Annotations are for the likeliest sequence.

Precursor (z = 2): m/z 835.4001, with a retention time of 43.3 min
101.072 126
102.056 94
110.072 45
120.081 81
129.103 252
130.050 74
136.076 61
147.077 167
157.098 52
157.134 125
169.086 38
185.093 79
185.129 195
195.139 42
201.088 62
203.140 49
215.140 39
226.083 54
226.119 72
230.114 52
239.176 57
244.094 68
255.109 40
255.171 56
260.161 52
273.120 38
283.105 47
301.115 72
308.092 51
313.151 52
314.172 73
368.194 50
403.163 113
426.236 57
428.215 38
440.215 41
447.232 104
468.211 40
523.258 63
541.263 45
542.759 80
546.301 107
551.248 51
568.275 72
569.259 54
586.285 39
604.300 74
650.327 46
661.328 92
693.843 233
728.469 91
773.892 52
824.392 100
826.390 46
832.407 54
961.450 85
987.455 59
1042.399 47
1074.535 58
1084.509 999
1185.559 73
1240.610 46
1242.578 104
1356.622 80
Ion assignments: 447.23 -> y4, 546.30 -> y5, 661.33 -> y6, 824.39 -> y7, 987.46 -> y8, 1084.51 -> y9, 542.76 -> y9++, 1185.56 -> y10, 1242.58 -> y11, 1356.62 -> y12, 185.13 -> b2, 314.17 -> b3, 428.22 -> b4, 586.29 -> b6, 468.21 -> b5-NH3, 568.28 -> b6-H2O, 569.26 -> b6-NH3, 157.13 -> a2, 826.39 -> p-H2O++, 201.09 -> AE internal, 226.08 -> EN-H2O internal, 244.09 -> EN internal, 255.11 -> NGT-H2O internal, 273.12 -> NGT internal, 283.11 -> ENG-H2O internal, 301.12 -> ENG internal, 102.06 -> Imm-E, 136.08 -> Imm-Y
First choice: LAENGTPYYDVSRNA (confident, 99%)
Modified residues: none; Elemental formula: C72H108N20O26; Calculated monoisotopic mass: 1668.7744 Da; Precursor error: +6.8 ppm; Share of listed intensity explained: 53%; Protein match: VIP peptides (Vip, P32648); Protein's organism: Mus musculus; Measured neutral mass: 1668.786 Da; Order not shown by the fragments: L1-A2, S12-A15

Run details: The sample comes from Mus musculus. The peptides were analyzed without enzymatic digestion. Fragmentation was done with HCD.